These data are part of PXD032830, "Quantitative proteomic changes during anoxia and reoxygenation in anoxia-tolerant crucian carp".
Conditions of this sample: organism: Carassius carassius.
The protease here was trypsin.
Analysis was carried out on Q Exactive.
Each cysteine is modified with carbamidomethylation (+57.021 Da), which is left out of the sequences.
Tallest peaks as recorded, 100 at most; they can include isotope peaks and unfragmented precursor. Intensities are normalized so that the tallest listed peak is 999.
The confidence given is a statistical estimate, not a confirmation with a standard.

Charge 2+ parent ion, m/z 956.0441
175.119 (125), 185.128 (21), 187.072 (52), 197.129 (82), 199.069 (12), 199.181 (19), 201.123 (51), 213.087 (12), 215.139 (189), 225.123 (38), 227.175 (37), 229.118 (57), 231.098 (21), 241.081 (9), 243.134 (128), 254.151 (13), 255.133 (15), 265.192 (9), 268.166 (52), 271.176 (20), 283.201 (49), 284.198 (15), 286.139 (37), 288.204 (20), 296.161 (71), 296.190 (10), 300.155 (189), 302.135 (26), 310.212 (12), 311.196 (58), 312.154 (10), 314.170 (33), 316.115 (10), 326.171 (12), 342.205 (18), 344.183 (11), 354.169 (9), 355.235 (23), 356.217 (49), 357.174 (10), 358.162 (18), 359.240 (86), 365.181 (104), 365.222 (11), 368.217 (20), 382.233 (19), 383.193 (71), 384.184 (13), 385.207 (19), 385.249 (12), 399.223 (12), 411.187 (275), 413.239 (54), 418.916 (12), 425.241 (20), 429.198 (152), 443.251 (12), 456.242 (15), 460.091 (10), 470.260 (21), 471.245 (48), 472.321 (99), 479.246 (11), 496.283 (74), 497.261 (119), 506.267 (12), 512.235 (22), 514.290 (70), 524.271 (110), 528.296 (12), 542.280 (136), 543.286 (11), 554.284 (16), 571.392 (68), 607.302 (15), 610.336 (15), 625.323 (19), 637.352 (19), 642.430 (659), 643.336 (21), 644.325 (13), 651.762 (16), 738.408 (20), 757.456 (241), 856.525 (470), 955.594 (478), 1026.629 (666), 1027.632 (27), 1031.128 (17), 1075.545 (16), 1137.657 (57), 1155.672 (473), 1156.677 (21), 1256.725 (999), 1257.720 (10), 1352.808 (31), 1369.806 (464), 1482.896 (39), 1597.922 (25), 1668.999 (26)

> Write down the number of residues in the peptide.
Residue count: 18.

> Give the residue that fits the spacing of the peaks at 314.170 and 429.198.
Observed 115.028, residue mass 115.027, matched to aspartate (D).

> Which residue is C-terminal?
Residue: arginine (R).

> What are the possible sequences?
ELADLLTEAVVDAVLAIR [very strong]

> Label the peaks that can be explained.
| m/z | ion |
|---|---|
| 175.119 | y1 |
| 288.204 | y2 |
| 359.240 | y3 |
| 472.321 | y4 |
| 571.392 | y5 |
| 642.430 | y6 |
| 757.456 | y7 |
| 856.525 | y8 |
| 1026.629 | y10 |
| 1155.672 | y11 |
| 1256.725 | y12 |
| 1369.806 | y13 |
| 1482.896 | y14 |
| 1597.922 | y15 |
| 243.134 | b2 |
| 314.170 | b3 |
| 429.198 | b4 |
| 542.280 | b5 |
| 271.176 | y2-NH3 |
| 1137.657 | y11-H2O |
| 225.123 | b2-H2O |
| 296.161 | b3-H2O |
| 411.187 | b4-H2O |
| 524.271 | b5-H2O |
| 637.352 | b6-H2O |
| 738.408 | b7-H2O |
| 215.139 | a2 |
| 514.290 | a5 |
| 185.128 | LA internal |
| 187.072 | AD internal |
| 199.181 | LL-CO internal |
| 201.123 | DL-CO internal |
| 213.087 | TE-H2O internal |
| 227.175 | LL internal |
| 229.118 | DL internal |
| 231.098 | TE internal |
| 284.198 | AVL internal |
| 286.139 | VDA internal |
| 300.155 | LAD internal |
| 302.135 | TEA internal |
| 326.171 | LTE-H2O internal |
| 342.205 | DLL internal |
| 344.183 | LTE internal |
| 355.235 | AVLA internal |
| 385.207 | AVVD internal |
| 399.223 | EAVV internal |
| 413.239 | LADL internal |
| 443.251 | DLLT internal |
| 543.286 | b5 13C |
| 1027.632 | y10 13C |
| 1156.677 | y11 13C |
| 1257.720 | y12 13C |

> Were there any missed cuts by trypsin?
No, none.

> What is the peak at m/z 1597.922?
Ion: y15. m/z: 1597.922. Corresponds to the last 15 residues (DLLTEAVVDAVLAIR), charge 1+.

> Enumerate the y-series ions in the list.
y1, y2, y3, y4, y5, y6, y7, y8, y10, y11, y12, y13, y14 and y15.

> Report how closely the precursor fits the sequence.
The computed m/z is 956.0435; the error is therefore +0.6 ppm.